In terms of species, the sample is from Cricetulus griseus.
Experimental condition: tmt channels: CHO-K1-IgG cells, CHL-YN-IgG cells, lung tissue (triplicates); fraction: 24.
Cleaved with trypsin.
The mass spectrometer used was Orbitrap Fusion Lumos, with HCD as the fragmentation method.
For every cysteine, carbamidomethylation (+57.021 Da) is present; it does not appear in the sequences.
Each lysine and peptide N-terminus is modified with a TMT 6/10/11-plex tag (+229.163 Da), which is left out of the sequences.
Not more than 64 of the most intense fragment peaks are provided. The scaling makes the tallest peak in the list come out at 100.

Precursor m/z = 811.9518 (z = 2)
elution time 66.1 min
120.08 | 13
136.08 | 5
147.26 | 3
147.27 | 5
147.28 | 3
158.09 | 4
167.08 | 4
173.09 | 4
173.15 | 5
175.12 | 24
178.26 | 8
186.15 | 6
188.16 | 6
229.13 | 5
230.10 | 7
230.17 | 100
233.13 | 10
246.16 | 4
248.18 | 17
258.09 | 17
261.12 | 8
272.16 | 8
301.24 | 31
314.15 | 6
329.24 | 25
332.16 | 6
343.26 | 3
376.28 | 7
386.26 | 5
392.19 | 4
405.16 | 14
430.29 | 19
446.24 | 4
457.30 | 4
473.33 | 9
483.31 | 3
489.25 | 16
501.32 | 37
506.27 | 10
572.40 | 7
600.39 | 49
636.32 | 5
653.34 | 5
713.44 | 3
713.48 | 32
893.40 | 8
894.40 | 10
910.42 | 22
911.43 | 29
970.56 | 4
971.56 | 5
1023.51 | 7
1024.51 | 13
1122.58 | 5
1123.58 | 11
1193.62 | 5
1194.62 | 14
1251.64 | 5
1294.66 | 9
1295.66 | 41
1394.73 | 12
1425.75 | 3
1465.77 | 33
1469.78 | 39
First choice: VTAVIPCFPYAR
Conf.: 0.99
Alternatives: nothing close
Error: +2.3 ppm
Explained intensity: 64%
Bonds covered: 9 of 11
Stretches of unproven order: P6-C7, P9-Y10
Fragment ions: immonium F at 120.08, immonium Y at 136.08, y1-NH3 at 158.09, internal TA at 173.09, y1 at 175.12, y2-NH3 at 229.13, internal PC-CO at 230.10, cleaved tag at 230.17, internal PY-CO at 233.13, y2 at 246.16, internal PC at 258.09, internal PY at 261.12, internal TAV at 272.16, a1 at 301.24, b1 at 329.24, internal PYA at 332.16, y3-NH3 at 392.19, internal PCF at 405.16, b2 at 430.29, a3 at 473.33, b3-H2O at 483.31, y4-NH3 at 489.25, b3 at 501.32, y4 at 506.27, a4 at 572.40, b4 at 600.39, y5-NH3 at 636.32, y5 at 653.34, b5 at 713.48, y7-NH3 at 893.40, y7 at 910.42, b7 at 970.56, y8 at 1023.51, y9 at 1122.58, y10 at 1193.62, y11 at 1294.66